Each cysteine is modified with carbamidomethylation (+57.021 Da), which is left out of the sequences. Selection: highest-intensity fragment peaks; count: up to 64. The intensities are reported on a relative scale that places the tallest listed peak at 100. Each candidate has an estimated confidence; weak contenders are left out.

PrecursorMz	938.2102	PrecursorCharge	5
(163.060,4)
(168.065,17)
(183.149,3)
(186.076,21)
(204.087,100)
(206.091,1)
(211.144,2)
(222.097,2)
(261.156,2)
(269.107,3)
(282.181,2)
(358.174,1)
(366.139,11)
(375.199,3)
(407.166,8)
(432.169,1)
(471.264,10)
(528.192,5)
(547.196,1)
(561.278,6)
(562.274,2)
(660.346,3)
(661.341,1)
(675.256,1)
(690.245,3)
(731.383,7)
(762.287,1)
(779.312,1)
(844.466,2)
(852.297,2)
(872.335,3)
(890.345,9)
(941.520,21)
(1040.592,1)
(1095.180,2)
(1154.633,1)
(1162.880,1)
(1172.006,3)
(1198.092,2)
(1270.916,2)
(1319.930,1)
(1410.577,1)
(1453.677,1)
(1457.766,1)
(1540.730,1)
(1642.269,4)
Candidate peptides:
- MHYDQSQPPYYNVTAMNVPIAVWNGGK plus an N-glycan near 1607 Da; its composition is open [fairly high, 90%]
Assigned peaks: 261.156: y3 | 375.199: y4 | 561.278: y5 | 660.346: y6 | 731.383: y7 | 844.466: y8 | 941.520: y9 | 471.264: y9++ | 1040.592: y10 | 1154.633: y11 | 1457.766: y14 | 269.107: b2 | 432.169: b3 | 547.196: b4 | 675.256: b5 | 762.287: b6 | 890.345: b7 | 1410.577: b11 | 358.174: y4-NH3 | 872.335: b7-H2O | 168.065: HexNAc-2H2O oxonium | 186.076: HexNAc-H2O oxonium | 204.087: HexNAc oxonium | 366.139: HexHexNAc oxonium | 528.192: Hex2HexNAc oxonium | 1095.180: Y1+++ | 1162.880: Y2+++ | 1270.916: Y4+++ | 1540.730: Y0++ | 1642.269: Y1++ | 183.149: int(PI-CO) | 211.144: int(PI) | 282.181: int(PIA)

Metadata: Digestion was done with trypsin. Note that fragmentation was by HCD.